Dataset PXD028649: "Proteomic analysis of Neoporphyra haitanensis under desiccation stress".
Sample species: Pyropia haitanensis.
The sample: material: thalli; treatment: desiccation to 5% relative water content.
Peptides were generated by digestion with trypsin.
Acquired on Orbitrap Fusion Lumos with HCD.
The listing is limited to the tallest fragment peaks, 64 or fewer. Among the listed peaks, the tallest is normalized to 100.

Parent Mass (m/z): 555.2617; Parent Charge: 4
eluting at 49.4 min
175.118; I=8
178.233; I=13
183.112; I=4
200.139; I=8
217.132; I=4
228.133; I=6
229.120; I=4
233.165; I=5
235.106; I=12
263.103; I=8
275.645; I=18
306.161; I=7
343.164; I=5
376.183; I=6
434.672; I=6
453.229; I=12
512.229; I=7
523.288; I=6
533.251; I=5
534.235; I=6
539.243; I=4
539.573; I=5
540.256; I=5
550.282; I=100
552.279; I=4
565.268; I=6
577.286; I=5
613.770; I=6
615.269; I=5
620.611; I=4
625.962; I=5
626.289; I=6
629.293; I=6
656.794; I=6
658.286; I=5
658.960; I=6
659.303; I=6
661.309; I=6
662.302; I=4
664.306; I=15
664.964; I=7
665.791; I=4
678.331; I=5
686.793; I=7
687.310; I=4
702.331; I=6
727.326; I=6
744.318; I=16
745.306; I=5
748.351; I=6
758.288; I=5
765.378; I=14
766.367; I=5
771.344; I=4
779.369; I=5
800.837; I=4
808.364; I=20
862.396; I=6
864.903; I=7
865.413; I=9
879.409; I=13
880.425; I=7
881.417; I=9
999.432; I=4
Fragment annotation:
mz,ion
175.118,y1
306.161,y2
453.229,y3
550.282,y4
275.645,y4 2+
678.331,y5
765.378,y6
879.409,y7
629.293,y10 2+
686.793,y11 2+
744.318,y12 2+
808.364,y13 2+
539.243,y13 3+
864.903,y14 2+
625.962,y15 3+
664.306,y16 3+
228.133,b3
343.164,b4
613.770,b11 2+
727.326,b13 2+
533.251,y4-NH3
661.309,y5-NH3
748.351,y6-NH3
862.396,y7-NH3
200.139,a3
229.120,internal LD
235.106,internal DF-CO
263.103,internal DF
539.573,y13 3+ iso1
865.413,y14 2+ iso1
Match: GGLDFLKDDENINSQPFMR and a sodium ion in place of a proton (+21.982 Da), position not fixed by the fragments
Estimated confidence: 90%
Observed mass: 2217.018 Da